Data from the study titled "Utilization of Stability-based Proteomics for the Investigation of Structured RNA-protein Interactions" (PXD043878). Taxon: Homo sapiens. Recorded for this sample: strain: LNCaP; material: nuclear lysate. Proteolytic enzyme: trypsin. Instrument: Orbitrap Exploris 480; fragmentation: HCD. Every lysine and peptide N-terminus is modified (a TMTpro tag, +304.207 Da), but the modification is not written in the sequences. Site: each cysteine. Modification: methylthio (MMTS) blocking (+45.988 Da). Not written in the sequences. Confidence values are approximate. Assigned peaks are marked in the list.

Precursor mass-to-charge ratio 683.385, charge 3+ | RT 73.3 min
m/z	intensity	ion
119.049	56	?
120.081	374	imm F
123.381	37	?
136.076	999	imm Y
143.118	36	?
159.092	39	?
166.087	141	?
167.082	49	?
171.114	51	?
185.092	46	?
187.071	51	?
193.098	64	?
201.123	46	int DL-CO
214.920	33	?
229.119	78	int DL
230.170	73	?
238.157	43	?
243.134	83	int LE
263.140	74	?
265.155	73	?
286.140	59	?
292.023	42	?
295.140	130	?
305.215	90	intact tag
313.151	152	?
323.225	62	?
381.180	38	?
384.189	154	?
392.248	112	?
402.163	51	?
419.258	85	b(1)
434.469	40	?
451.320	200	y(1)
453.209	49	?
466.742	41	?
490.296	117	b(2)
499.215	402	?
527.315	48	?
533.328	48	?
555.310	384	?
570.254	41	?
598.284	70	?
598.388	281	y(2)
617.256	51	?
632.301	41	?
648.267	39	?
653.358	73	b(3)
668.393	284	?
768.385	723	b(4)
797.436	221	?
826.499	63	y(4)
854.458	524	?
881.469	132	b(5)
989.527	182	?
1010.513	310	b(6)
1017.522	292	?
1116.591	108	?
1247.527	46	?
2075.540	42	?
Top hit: NAYDLEVIDIFK
P(correct): 99%
Modified residues: only the fixed ones; Molecular formula: C83[13C]14H152N16[15N]4O27; From protein: Poly [ADP-ribose] polymerase 1 (PARP1, P09874); Position in protein: 827-838; Protein's organism: Homo sapiens; Neutral mass: 2047.133 Da